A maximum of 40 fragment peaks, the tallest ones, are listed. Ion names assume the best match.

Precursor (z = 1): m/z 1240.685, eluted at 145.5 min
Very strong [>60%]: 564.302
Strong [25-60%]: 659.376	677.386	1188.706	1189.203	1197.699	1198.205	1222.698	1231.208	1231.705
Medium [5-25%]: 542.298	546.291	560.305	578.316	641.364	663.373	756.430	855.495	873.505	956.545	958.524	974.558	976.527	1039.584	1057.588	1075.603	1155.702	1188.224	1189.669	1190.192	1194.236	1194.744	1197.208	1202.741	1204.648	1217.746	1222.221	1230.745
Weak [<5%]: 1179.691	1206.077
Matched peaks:
y5-H2O	546.291
b5-H2O	560.305
y5	564.302
b5	578.316
b6-H2O	659.376
y6	663.373
b6	677.386
b7-H2O	756.430
b8-H2O	855.495
b8	873.505
b9-H2O	956.545
b9	974.558
b10-H2O	1057.588
b10	1075.603
Rank 1: TLVTYVPVTTF (confidence 0.99)
Elemental formula: C60H93N11O17
Theoretical neutral mass: 1239.6751 Da
Share of listed intensity explained: 41%
Source protein: Large ribosomal subunit protein eL31 (RPL31, P62899)
Position in protein: 104-114
Protein's organism: Homo sapiens

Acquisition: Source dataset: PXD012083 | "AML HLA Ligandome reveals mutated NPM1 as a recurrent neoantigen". This one is from Homo sapiens. Sample conditions: material: peripheral blood mononuclear cells; clinical group: acute myeloid leukemia; extract: HLA-bound peptides (immunoprecipitation). The peptides were not produced by a protease digestion step. For these spectra the fragmentation method was CID.